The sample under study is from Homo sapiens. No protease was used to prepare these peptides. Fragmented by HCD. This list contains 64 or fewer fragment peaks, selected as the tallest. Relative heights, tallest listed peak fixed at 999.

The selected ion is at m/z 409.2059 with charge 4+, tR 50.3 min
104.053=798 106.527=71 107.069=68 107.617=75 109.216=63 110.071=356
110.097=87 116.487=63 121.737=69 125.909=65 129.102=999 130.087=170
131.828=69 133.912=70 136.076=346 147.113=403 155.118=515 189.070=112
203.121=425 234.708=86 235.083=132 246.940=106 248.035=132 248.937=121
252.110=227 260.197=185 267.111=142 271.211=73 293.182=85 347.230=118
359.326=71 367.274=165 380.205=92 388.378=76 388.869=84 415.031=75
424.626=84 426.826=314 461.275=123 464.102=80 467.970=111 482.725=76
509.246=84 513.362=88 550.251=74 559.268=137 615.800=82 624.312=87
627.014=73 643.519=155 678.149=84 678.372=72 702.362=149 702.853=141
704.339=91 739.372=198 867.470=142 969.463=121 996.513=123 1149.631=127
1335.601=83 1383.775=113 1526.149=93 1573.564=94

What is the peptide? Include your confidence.
VMGVNHEKYDNSLK
Confidence in the match: very strong

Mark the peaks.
{"147.11": "y1", "260.20": "y2", "347.23": "y3", "461.28": "y4", "739.37": "y6", "867.47": "y7", "996.51": "y8", "624.31": "y10 2+", "702.36": "y12 2+", "129.10": "y1-H2O", "130.09": "y1-NH3", "559.27": "y5-NH3", "615.80": "y10-NH3 2+", "203.12": "a2", "104.05": "imm(M)", "110.07": "imm(H)", "136.08": "imm(Y)"}

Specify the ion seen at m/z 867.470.
The ion observed at m/z 867.470 is y7. It represents the last 7 residues (KYDNSLK), charge 1+.